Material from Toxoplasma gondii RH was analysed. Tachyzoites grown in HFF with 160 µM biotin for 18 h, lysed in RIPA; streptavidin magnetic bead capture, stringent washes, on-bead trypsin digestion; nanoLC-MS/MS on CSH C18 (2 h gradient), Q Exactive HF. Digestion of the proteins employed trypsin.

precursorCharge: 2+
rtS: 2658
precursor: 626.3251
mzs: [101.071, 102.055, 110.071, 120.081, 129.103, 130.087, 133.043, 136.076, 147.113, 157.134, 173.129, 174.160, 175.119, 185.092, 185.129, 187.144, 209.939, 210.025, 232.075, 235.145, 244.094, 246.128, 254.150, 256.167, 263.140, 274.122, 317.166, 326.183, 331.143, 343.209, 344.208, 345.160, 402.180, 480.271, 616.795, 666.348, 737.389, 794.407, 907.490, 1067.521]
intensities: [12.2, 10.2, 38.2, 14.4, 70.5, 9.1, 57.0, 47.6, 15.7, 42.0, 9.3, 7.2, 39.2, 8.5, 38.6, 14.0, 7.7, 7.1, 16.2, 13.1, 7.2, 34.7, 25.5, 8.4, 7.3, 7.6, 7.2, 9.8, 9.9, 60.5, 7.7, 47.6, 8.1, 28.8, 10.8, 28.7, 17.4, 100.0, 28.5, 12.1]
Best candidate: IAC(+57.02)IGAWHPAR
Est. probability: 99%
Runners-up: none close
Formula: C56H86N18O13S; Theoretical neutral mass: 1250.6342 Da; Backbone bonds with an ion: 8 of 10; From protein: 60S ribosomal protein L3, putative (BN1205_068250, B9PMX8); Location: 248-258; Measured neutral mass: 1250.636 Da; Residues whose order the peaks leave open: I1-A2, P9-A10
Interpreted peaks: y7 794.407 | y3 343.209 | immonium C(cam) 133.043 | b3 345.160 | a2 157.134 | y1 175.119 | b2 185.129 | immonium H 110.071 | internal C(+57.02)I-CO 246.128 | y4 480.271 | y5 666.348 | y8 907.490 | y6 737.389 | internal AC(+57.02) 232.075 | y9 1067.521 | internal C(+57.02)IG 331.143 | y3-NH3 326.183 | internal AC(+57.02)IG 402.180 | internal C(+57.02)I 274.122 | a3 317.166